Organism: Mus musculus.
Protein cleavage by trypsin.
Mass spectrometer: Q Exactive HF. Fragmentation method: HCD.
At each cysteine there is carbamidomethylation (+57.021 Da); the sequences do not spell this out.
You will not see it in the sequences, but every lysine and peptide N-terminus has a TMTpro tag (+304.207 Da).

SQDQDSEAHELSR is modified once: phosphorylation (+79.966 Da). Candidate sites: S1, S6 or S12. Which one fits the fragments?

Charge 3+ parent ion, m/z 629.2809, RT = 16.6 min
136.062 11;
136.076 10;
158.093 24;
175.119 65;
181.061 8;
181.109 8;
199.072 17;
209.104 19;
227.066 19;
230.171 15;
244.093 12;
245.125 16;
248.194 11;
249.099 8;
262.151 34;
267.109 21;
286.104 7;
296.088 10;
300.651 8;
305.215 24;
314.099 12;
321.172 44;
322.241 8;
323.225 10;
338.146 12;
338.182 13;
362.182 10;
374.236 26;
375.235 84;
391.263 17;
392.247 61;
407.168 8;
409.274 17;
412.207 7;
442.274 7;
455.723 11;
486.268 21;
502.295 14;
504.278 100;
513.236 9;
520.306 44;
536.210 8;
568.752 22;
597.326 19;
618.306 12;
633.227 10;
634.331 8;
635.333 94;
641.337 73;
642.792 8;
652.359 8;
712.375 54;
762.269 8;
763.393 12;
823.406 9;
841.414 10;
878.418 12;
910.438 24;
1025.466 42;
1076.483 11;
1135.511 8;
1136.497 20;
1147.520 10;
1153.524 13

The peptide is SQDQDS(+79.97)EAHELSR; the site is S6. The signal assigned to b1 at 392.247, b2 at 520.306 and b3 at 635.333 is compatible with S6 and not with S1. The observation of y3 at 375.235, y4 at 504.278 and y5 at 641.337 is consistent with S6 and inconsistent with S12.

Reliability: confident
Ion assignments:
- y1-NH3, 158.093
- y1, 175.119
- AH-CO internal, 181.109
- AH internal, 209.104
- QD internal, 244.093
- y2-NH3, 245.125
- HE-H2O internal, 249.099
- y2, 262.151
- HE internal, 267.109
- cleaved tag, 305.215
- y5^2, 321.172
- EAH internal, 338.146
- y3, 375.235
- b1, 392.247
- y7-H2O^2, 412.207
- y8-H3PO4^2, 455.723
- y4-H2O, 486.268
- b2-H2O, 502.295
- y4, 504.278
- y9-H3PO4^2, 513.236
- b2, 520.306
- b3-NH3, 618.306
- b3, 635.333
- y5, 641.337
- b9-H3PO4^2, 642.792
- y6, 712.375
- b4, 763.393
- y7-H2O, 823.406
- y7, 841.414
- b5, 878.418
- y8-H3PO4, 910.438
- y9-H3PO4, 1025.466
- b7-H3PO4, 1076.483
- b8-H3PO4, 1147.520
- y10-H3PO4, 1153.524